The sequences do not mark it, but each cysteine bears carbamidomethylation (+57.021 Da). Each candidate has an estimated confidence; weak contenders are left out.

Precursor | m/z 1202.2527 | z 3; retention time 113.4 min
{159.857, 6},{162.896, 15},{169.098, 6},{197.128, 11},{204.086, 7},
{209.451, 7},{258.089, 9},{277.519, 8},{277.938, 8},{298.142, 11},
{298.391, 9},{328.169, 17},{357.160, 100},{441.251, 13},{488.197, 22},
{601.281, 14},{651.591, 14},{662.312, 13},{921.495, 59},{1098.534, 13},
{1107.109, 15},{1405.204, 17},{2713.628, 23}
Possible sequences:
* CPVMLVVGDNAPAEEGVVECNSKLDPTNTTFLK 0.60
Assignments:
- internal AP, 169.098
- internal PV, 197.128
- b2+, 258.089
- internal PVM, 328.169
- b3+, 357.160
- internal PVML, 441.251
- b4+, 488.197
- b5+, 601.281
- internal PTNTTF, 662.312
- y8+, 921.495

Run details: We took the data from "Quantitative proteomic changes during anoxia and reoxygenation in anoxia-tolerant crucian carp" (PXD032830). Proteins were digested with trypsin. Data were collected on Q Exactive.